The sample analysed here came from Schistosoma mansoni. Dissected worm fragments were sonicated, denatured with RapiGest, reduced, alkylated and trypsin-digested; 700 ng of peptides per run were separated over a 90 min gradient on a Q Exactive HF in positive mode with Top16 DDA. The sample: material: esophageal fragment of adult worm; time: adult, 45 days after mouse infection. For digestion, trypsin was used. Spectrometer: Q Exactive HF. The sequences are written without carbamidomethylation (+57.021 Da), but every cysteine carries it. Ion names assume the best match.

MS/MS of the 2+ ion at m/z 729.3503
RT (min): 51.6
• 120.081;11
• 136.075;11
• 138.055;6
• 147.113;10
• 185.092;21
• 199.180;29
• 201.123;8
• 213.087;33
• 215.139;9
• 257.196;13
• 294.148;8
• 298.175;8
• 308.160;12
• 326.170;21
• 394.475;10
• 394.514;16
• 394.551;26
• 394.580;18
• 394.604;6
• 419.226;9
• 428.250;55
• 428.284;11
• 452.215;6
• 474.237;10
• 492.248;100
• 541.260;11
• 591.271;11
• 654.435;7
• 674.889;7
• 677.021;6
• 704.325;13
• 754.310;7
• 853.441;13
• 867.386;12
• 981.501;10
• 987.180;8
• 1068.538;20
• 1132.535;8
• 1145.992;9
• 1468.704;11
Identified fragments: y4 (492.248), y4-CH4SO (428.250), b2 (213.087), a2 (185.092), b3 (326.170), y10-CH4SO (1068.538), b7 (704.325), y7-CH4SO (853.441), b3-H2O (308.160), b8 (867.386), b6 (541.260), Imm-Y (136.075), y4-H2O (474.237), y1 (147.113), y9-CH4SO (981.501), internal-LS (201.123), y2 (294.148), y10 (1132.535), a3 (298.175), b5-H2O (452.215)
Proposed peptide: DPLSGAYYVPTM[Oxidation]K, secure, 99%
Elemental formula: C66H100N14O21S
Precursor mass error: -3.3 ppm
Intensity explained: 63%
From protein: Coatomer subunit alpha (A0A5K4F234)
Residues: 1268-1280
Protein's organism: Schistosoma mansoni
Residues the ladder does not order: D1-P2, S4-A6, P10-T11